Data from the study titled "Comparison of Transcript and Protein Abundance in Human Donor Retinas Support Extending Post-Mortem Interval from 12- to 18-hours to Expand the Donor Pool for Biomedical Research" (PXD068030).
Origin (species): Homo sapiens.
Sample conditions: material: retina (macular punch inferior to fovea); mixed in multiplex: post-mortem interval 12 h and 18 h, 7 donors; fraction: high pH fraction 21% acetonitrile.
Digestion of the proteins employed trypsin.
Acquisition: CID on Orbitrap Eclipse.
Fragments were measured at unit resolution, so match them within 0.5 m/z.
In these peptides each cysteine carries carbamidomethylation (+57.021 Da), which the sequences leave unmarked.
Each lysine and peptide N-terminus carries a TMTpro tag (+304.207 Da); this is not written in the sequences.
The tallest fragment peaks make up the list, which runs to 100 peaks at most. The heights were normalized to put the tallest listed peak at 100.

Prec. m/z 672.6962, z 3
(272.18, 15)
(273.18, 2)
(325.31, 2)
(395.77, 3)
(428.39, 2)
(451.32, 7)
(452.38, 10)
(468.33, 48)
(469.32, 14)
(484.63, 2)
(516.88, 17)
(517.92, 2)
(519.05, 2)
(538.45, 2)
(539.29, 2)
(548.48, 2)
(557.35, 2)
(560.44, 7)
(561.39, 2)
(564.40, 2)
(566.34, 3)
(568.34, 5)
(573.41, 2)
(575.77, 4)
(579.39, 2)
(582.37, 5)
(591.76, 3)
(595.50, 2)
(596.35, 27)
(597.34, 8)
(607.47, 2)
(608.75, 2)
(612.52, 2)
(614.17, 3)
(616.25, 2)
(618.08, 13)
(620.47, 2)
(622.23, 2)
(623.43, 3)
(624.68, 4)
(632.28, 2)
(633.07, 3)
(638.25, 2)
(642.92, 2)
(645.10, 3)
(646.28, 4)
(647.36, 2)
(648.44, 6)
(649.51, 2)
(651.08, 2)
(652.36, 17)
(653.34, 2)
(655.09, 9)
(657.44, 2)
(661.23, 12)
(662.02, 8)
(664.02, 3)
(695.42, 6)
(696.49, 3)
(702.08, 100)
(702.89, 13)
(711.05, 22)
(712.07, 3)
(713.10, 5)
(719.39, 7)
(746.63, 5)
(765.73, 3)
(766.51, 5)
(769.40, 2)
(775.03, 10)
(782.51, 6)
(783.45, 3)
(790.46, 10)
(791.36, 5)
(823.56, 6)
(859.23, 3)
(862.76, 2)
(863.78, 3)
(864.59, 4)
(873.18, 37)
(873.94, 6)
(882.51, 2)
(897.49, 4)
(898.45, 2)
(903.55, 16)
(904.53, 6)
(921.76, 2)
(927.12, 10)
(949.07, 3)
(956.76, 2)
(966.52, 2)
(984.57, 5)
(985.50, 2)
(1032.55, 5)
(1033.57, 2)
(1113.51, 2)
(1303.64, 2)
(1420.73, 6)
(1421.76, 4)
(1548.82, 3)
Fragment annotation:
  272.18 y2
  468.33 y4
  596.35 y5
  695.42 y6
  782.51 y7
  897.49 y8
  984.57 y9
  1113.51 y10
  620.47 b2
  719.39 b3
  790.46 b4
  903.55 b5
  452.38 b5++
  1032.55 b6
  516.88 b6++
  560.44 b7++
  618.08 b8++
  661.23 b9++
  1420.73 b10
  711.05 b10++
  1548.82 b11
  775.03 b11++
  823.56 b12++
  873.18 b13++
  966.52 y9-H2O
  1303.64 b9-H2O
  652.36 b9-H2O++
  702.08 b10-H2O++
  469.32 y4 M+1
  597.34 y5 M+1
  696.49 y6 M+1
  783.45 y7 M+1
  791.36 b4 M+1
  898.45 y8 M+1
  904.53 b5 M+1
  985.50 y9 M+1
  1033.57 b6 M+1
  1421.76 b10 M+1
Top candidate: EWVAIESDSVQPVPR
Reliability: 0.99
Modifications: only the fixed ones
Formula: C84[13C]7H143N21[15N]2O28
Calculated mass: 2015.0648 Da
Mass error: +1.0 ppm
Matched intensity: 70%
Bonds covered: 12 of 14
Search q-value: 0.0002
Source protein: Beta-Ala-His dipeptidase (CNDP1, Q96KN2)
Species: Homo sapiens